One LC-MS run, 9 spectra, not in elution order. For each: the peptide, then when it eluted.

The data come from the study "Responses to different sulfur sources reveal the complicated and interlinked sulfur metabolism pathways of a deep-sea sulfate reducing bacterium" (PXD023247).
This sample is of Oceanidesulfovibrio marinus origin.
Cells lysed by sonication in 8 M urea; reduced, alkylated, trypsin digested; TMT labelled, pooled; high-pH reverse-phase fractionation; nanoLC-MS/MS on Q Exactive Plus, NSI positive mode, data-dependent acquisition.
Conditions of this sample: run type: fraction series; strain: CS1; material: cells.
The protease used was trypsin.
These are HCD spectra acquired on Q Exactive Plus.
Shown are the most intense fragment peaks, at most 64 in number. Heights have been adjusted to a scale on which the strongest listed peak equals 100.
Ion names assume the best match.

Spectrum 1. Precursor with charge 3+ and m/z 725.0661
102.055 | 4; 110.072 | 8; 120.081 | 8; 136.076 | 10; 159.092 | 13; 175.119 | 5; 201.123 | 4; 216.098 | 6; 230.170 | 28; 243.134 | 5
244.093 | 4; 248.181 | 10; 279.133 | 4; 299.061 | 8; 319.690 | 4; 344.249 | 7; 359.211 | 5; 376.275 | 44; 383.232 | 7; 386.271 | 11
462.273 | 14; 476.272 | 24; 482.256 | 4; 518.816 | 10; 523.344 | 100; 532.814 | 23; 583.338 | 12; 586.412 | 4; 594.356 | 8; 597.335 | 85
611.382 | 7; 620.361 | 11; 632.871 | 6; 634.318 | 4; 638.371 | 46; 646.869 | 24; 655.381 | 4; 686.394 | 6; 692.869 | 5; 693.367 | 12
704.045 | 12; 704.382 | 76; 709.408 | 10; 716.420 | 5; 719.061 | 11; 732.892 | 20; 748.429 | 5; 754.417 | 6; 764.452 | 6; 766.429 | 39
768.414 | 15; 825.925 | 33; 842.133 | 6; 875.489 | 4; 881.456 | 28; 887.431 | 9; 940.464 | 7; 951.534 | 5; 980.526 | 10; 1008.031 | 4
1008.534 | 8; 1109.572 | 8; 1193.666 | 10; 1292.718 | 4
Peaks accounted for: y1 (376.275) | y2 (523.344) | y3 (638.371) | y3(2+) (319.690) | y4 (709.408) | y5 (766.429) | y6 (881.456) | y7 (980.526) | y8 (1109.572) | b1 (386.271) | b3 (611.382) | b5(2+) (383.232) | b6 (951.534) | b6(2+) (476.272) | b7(2+) (532.814) | b8 (1193.666) | b8(2+) (597.335) | b9(2+) (646.869) | b10(2+) (704.382) | b11(2+) (732.892) | b12(2+) (768.414) | b13(2+) (825.925) | y3-H2O (620.361) | y7-NH3(2+) (482.256) | b3-NH3 (594.356) | b5-NH3 (748.429) | precursor-H2O(3+) (719.061) | internal LE (243.134) | internal DGA (244.093) | imm. E (102.055) | imm. F (120.081) | imm. W (159.092) | whole tag (230.170)
Plausible peptides:
1. (tmt)-RPQPGWLEVDGAN(deam)FK(tmt) (99%)
Retention time: 39.8 min

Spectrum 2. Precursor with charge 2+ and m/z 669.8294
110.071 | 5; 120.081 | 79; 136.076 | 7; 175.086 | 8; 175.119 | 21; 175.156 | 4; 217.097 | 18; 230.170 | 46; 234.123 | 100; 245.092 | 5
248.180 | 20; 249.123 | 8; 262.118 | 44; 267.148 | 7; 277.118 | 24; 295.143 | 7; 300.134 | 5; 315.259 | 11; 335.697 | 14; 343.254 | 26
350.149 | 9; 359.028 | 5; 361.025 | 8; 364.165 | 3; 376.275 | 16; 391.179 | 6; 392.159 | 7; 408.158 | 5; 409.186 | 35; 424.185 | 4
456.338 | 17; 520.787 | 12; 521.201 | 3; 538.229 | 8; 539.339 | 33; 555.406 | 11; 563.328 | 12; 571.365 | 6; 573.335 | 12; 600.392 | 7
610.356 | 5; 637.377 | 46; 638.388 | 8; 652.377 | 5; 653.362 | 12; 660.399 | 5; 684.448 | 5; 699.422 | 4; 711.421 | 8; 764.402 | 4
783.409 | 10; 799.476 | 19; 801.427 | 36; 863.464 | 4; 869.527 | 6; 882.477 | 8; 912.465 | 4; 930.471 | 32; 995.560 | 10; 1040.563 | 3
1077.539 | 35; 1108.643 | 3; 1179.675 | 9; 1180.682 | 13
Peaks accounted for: y1 (175.119) | y5 (573.335) | y6(2+) (335.697) | y7 (801.427) | y8 (930.471) | y9 (1077.539) | b2 (262.118) | b3 (409.186) | b4 (538.229) | y6-H2O (652.377) | y6-NH3 (653.362) | y8-H2O (912.465) | b2-NH3 (245.092) | b3-H2O (391.179) | b3-NH3 (392.159) | b4-NH3 (521.201) | a2 (234.123) | internal FE-CO (249.123) | internal FF-CO (267.148) | internal FE (277.118) | internal FF (295.143) | internal FEM (408.158) | internal FFE (424.185) | imm. F (120.081)
Plausible peptides:
1. NFFEMPPSTIR (99%)
Retention time: 39.6 min

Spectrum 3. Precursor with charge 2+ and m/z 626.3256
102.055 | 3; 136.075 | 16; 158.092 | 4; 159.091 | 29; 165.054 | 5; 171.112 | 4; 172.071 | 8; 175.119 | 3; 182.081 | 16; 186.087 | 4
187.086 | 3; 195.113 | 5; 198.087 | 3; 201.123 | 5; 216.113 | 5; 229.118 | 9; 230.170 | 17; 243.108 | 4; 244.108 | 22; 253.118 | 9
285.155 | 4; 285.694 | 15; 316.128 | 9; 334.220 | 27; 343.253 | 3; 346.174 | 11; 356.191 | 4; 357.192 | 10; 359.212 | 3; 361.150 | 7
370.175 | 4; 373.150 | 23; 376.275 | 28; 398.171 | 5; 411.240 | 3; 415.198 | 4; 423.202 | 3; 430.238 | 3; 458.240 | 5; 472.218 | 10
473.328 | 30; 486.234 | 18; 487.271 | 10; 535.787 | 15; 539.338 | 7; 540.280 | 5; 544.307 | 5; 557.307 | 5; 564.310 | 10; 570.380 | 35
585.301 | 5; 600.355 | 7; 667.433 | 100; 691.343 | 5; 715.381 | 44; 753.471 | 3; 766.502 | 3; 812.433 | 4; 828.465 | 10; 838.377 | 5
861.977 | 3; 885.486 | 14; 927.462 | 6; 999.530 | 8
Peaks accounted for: y1 (182.081) | y2 (253.118) | b1 (359.212) | b2 (487.271) | b3 (600.355) | b4 (715.381) | b5 (828.465) | b6 (885.486) | b7 (999.530) | imm. E (102.055) | imm. Y (136.075) | whole tag (230.170)
Plausible peptides:
1. (tmt)-EQLDLGNAY (99%)
Retention time: 35.4 min

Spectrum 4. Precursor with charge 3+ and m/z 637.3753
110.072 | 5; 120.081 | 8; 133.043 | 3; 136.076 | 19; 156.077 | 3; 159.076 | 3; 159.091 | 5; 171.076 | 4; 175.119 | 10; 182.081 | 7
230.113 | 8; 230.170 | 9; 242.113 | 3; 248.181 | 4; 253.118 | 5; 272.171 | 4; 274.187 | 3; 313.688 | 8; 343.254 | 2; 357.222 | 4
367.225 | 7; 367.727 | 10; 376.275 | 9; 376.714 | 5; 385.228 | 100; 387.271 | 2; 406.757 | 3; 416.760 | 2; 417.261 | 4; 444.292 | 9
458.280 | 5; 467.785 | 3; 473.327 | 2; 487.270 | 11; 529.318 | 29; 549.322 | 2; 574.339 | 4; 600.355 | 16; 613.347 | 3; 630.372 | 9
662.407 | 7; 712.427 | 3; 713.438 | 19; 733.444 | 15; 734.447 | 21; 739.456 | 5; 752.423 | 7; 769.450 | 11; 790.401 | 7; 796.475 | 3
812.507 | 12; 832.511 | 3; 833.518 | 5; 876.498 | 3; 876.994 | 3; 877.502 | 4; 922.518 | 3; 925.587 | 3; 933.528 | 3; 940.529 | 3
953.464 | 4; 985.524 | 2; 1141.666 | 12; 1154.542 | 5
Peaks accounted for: y1 (175.119) | y2 (272.171) | y6 (769.450) | y6(2+) (385.228) | y8 (985.524) | y12(2+) (712.427) | b3 (487.270) | b4 (600.355) | b5 (713.438) | b6 (812.507) | b7 (925.587) | b9 (1141.666) | y6-NH3 (752.423) | y6-NH3(2+) (376.714) | whole tag (230.170)
Plausible peptides:
1. (tmt)-AADIIVLTDPMLRPR (99%)
Retention time: 49.7 min

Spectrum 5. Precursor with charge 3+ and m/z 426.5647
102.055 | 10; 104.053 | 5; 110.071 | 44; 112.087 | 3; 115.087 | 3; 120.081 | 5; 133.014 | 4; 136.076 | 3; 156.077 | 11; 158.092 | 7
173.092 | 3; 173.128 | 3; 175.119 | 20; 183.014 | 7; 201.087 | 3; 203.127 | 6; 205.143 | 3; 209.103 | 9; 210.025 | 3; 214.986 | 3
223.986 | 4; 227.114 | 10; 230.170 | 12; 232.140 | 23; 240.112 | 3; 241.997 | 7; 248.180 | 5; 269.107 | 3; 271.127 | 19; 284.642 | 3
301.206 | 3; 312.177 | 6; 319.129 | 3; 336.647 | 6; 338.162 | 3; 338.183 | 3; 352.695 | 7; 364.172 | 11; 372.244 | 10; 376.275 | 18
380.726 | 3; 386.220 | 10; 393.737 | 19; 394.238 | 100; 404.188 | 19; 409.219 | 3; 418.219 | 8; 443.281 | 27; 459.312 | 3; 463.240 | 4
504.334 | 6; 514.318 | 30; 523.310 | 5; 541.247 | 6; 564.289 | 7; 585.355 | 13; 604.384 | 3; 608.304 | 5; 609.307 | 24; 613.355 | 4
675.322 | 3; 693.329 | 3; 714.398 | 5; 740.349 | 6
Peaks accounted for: y1 (156.077) | y2 (227.114) | y3 (364.172) | y4 (463.240) | y5 (564.289) | y6 (693.329) | b1 (301.206) | b2 (372.244) | b3 (443.281) | b4 (514.318) | b5 (585.355) | b6 (714.398) | y2-H2O (209.103) | y6-H2O (675.322) | y6-H2O(2+) (338.162) | internal TVH (338.183) | internal TVHA (409.219) | imm. E (102.055) | imm. H (110.071) | whole tag (230.170)
Plausible peptides:
1. (tmt)-AAAAAETVHAH (99%)
Retention time: 10.1 min

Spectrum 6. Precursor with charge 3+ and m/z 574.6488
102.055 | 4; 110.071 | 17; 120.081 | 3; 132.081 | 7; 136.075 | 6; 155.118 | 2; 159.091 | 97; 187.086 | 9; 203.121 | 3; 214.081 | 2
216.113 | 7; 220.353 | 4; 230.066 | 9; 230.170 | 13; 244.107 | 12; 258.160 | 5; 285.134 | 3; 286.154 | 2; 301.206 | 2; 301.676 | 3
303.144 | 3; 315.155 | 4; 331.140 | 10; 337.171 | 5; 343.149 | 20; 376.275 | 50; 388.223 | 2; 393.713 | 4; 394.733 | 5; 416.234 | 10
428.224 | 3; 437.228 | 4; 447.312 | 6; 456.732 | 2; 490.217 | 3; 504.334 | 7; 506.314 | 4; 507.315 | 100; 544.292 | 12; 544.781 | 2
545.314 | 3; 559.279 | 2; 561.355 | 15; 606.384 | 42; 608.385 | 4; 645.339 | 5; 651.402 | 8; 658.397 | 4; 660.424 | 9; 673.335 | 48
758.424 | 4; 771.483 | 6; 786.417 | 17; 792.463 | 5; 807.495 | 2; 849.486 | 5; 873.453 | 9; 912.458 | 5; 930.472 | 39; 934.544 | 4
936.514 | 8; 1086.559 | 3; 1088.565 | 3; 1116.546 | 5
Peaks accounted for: y1 (376.275) | y2 (507.315) | y3 (606.384) | y4 (792.463) | y5 (849.486) | y6 (936.514) | b1 (301.206) | b2 (416.234) | b3 (544.292) | b4 (673.335) | b5 (786.417) | b6 (873.453) | b7 (930.472) | b8 (1116.546) | y4-NH3(2+) (388.223) | y9-NH3(2+) (645.339) | b7-H2O (912.458) | a5 (758.424) | internal GW-CO (216.113) | internal GW (244.107) | internal WV-CO (258.160) | internal WV (286.154) | internal SGW (331.140) | imm. E (102.055) | imm. W (159.091) | whole tag (230.170)
Plausible peptides:
1. (tmt)-AN(deam)QEISGWVMK(tmt) (99%)
Retention time: 42.5 min

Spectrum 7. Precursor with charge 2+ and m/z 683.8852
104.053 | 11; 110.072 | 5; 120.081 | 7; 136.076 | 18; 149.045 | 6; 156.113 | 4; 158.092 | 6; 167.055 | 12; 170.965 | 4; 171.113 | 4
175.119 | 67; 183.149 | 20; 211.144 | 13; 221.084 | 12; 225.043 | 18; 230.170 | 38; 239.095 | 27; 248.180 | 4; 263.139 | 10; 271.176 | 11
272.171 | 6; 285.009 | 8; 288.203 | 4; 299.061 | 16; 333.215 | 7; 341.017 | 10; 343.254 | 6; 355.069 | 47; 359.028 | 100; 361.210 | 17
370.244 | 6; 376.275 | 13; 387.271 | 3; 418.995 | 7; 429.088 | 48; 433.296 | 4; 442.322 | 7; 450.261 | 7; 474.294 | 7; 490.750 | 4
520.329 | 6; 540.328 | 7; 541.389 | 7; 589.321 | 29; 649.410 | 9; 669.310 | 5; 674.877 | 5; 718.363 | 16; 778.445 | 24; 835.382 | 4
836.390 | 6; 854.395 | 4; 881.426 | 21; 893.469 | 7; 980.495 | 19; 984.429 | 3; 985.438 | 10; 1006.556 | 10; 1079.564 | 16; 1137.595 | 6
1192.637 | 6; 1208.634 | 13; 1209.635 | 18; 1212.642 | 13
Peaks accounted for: y1 (175.119) | y2 (288.203) | y3 (387.271) | y6 (778.445) | y7 (893.469) | y8 (1006.556) | b1 (361.210) | b2 (474.294) | b3 (589.321) | b4 (718.363) | b5 (881.426) | b6 (980.495) | b7 (1079.564) | b8 (1192.637) | y1-NH3 (158.092) | y2-NH3 (271.176) | y3-NH3 (370.244) | a1 (333.215) | precursor-H2O(2+) (674.877) | imm. M (104.053) | imm. Y (136.076) | whole tag (230.170)
Plausible peptides:
1. (tmt)-MLDEYVVLR (99%)
Retention time: 45.0 min

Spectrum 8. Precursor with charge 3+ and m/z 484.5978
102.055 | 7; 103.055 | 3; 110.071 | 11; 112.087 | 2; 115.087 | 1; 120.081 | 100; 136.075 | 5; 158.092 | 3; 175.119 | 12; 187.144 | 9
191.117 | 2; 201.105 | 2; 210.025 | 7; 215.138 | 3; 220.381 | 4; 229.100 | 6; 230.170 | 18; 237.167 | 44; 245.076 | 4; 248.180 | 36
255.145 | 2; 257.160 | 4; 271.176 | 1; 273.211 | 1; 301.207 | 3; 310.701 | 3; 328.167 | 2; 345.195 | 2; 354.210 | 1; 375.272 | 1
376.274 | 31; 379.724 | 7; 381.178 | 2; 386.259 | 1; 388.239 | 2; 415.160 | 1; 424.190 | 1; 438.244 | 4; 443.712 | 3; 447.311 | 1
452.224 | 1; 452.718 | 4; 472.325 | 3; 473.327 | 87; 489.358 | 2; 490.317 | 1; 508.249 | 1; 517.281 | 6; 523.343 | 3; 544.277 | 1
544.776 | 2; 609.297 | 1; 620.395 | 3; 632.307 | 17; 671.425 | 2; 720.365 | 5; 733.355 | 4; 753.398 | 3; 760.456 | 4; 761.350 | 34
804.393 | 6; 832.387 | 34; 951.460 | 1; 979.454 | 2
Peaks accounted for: y1 (376.274) | y2 (473.327) | y2(2+) (237.167) | y3 (620.395) | y3(2+) (310.701) | b1 (301.207) | b2 (388.239) | b3 (517.281) | b4 (632.307) | b5 (761.350) | b6 (832.387) | b7 (979.454) | a1 (273.211) | a5 (733.355) | a6 (804.393) | a7 (951.460) | internal ED (245.076) | imm. E (102.055) | imm. F (120.081) | whole tag (230.170)
Plausible peptides:
1. (tmt)-ASEDEAFPK(tmt) (99%)
Retention time: 25.3 min

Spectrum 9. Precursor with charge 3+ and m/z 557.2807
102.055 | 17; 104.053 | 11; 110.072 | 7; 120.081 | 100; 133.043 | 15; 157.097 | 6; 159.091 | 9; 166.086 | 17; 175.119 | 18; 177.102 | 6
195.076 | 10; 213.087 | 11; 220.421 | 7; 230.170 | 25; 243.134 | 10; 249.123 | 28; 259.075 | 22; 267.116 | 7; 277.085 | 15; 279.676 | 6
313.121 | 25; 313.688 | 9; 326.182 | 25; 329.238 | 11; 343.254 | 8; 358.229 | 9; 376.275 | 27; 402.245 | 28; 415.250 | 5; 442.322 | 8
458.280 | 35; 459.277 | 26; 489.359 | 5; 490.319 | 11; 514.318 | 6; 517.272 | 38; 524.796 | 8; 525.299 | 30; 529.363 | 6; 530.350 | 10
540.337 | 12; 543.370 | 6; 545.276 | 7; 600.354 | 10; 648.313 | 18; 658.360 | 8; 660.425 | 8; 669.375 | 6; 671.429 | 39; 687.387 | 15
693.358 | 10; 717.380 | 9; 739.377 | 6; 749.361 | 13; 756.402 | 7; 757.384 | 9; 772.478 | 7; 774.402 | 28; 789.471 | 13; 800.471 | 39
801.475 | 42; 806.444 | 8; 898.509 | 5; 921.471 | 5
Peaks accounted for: y1 (175.119) | y4 (402.245) | y5 (517.272) | y6 (648.313) | y7 (749.361) | b1 (329.238) | b2 (458.280) | b4 (717.380) | b5 (774.402) | b6 (921.471) | imm. E (102.055) | imm. M (104.053) | imm. F (120.081) | imm. C(cam) (133.043) | whole tag (230.170)
Plausible peptides:
1. (tmt)-VEVC(cam)GFTMN(deam)GIGR (99%)
Retention time: 41.7 min